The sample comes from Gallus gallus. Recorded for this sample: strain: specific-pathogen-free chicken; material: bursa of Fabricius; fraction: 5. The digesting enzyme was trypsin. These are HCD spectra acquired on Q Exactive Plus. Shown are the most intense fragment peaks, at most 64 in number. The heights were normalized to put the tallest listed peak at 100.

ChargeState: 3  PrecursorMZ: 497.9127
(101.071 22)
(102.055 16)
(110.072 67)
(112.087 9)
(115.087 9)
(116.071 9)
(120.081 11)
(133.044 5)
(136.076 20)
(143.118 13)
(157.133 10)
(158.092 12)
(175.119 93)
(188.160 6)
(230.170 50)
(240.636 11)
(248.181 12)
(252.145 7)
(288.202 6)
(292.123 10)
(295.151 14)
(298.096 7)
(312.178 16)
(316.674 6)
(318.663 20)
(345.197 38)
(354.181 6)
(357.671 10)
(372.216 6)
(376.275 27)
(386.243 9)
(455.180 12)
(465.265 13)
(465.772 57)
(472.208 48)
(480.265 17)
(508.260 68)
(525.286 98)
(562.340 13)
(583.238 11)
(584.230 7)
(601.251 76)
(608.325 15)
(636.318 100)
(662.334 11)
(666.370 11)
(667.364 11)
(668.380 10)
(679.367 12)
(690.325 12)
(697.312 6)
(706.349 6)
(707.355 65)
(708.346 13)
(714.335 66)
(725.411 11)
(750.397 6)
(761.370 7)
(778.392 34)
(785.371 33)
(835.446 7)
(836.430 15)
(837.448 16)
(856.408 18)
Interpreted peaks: 101.071 (imm Q) | 102.055 (imm E) | 110.072 (imm H) | 112.087 (imm R-NH3) | 133.044 (imm C(cam)) | 136.076 (imm Y) | 158.092 (y1-NH3) | 175.119 (y1) | 230.170 (intact tag) | 292.123 (y4-H2O^2) | 295.151 (y2-NH3) | 298.096 (int(C[+57.0215]H)) | 312.178 (y2) | 345.197 (b1) | 357.671 (y5^2) | 455.180 (y3-NH3) | 472.208 (y3) | 480.265 (a2) | 508.260 (b2) | 583.238 (y4-H2O) | 601.251 (y4) | 608.325 (a3) | 636.318 (b3) | 690.325 (b4-NH3) | 697.312 (y5-NH3) | 707.355 (b4) | 714.335 (y5) | 750.397 (a5) | 761.370 (b5-NH3) | 778.392 (b5) | 785.371 (y6) | 856.408 (y7)
Possible identities:
1) [+229.1629]-DYQAALEC[+57.0215]HR, 99%
Molecular formula: C60[13C]4H99N18[15N]O20S | Theoretical neutral mass: 1490.7139 Da | Precursor mass error: +1.6 ppm | Matched intensity: 67% | Source protein: RNA binding motif protein 12B (RBM12B, Q5ZHZ9) | Species: Gallus gallus | Residues whose order the peaks leave open: none